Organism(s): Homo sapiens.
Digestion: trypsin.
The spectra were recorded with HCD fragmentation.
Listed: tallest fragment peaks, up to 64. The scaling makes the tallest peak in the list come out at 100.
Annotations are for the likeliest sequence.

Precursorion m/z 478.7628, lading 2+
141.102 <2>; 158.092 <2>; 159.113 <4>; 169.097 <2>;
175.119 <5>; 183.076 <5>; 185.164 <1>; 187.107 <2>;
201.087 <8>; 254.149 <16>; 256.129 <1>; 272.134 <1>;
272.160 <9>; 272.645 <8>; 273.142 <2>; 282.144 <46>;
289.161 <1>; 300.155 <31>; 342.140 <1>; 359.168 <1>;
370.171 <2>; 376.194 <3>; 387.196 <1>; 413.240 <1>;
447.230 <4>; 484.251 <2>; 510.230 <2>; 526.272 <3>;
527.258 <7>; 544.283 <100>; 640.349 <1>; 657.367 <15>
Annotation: y1 at 175.119, y2 at 289.161, y3 at 376.194, y4 at 447.230, y5 at 544.283, y5^2 at 272.645, y6 at 657.367, b2 at 201.087, b3 at 300.155, b4 at 413.240, y1-NH3 at 158.092, y2-NH3 at 272.134, y3-NH3 at 359.168, y5-H2O at 526.272, y5-NH3 at 527.258, b2-H2O at 183.076, b3-H2O at 282.144, a3 at 272.160, internal PA-CO at 141.102, internal SV-CO at 159.113, internal PA at 169.097, internal SV at 187.107, internal PAS at 256.129, internal PASN at 370.171
Putative peptide: [Acetyl]-ASVIPASNR (near certain)
Modified residues: acetylation on the N-terminus; Explained intensity: 91%; Precursor neutral mass: 955.511 Da; Order not fixed by the main ion series: A1-S2